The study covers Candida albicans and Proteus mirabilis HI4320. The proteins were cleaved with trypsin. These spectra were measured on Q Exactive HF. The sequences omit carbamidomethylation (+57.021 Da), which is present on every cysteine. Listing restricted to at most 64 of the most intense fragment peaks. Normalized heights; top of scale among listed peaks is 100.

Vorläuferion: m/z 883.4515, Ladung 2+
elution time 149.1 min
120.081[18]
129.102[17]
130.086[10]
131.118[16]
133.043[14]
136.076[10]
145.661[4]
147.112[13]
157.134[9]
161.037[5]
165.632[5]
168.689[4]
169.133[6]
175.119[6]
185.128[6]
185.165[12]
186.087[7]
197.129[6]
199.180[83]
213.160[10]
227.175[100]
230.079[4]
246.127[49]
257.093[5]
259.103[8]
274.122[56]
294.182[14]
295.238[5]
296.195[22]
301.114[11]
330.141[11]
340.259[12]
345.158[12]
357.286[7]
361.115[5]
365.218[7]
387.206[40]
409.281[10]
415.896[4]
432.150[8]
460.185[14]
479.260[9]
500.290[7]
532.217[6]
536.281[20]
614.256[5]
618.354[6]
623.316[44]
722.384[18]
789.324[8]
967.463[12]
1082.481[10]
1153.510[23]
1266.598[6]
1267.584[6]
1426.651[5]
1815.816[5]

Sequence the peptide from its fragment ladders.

The precursor has m/z 883.4515 and charge 2+, which gives a neutral mass of 1764.888 Da.

Take water plus a proton (19.018) as the start and read the y series from the C-terminus:
y1 147.112: +128.094 = K
y2 294.182: +147.070 = F
y3 365.218: +71.036 = A
y4 479.260: +114.042 = N
y5 536.281: +57.021 = G
y6 623.316: +87.035 = S
y7 722.384: +99.068 = V
y9 967.463: +245.079 = maybe M + N; order not shown
y10 1082.481: +115.018 = D
y12 1266.598: +184.117 = maybe A + L/I; order not shown
From the end of the y ladder to the whole peptide (MH+): 499.30 = a gap (residues unknown)

For the b series, read from the N-terminus and start from a proton (1.007):
b2 227.175: +226.168 = perhaps L/I + L/I
b3 340.259: +113.084 = L/I
b4 500.290: +160.031 = C(+57.02)

So far the sequence reads [226.168 Da]LC[184.117 Da]D[245.079 Da]VSGNAFK, with masses in place of the unread parts. I and L are not distinguished.

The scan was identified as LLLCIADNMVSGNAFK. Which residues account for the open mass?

LL accounts for the 226.168 gap (calc. 226.168).
IA accounts for the 184.117 gap (calc. 184.121).
NM accounts for the 245.079 gap (calc. 245.083).
Whole peptide: calculated 1764.890 Da, measured 1764.888.

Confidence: almost certain
Interpreted peaks: 147.11 -> y1, 294.18 -> y2, 365.22 -> y3, 479.26 -> y4, 536.28 -> y5, 623.32 -> y6, 722.38 -> y7, 967.46 -> y9, 1082.48 -> y10, 1266.60 -> y12, 1426.65 -> y13, 227.18 -> b2, 340.26 -> b3, 500.29 -> b4, 129.10 -> y1-H2O, 130.09 -> y1-NH3, 199.18 -> a2, 157.13 -> IA-CO internal, 185.13 -> IA internal, 186.09 -> NA internal, 230.08 -> DN internal, 246.13 -> LC-CO internal, 259.10 -> SGN internal, 274.12 -> LC internal, 301.11 -> ADN internal, 330.14 -> SGNA internal, 345.16 -> CIA internal, 361.12 -> DNM internal, 387.21 -> LLC internal, 460.19 -> CIAD internal, 120.08 -> imm F, 133.04 -> imm C(cam)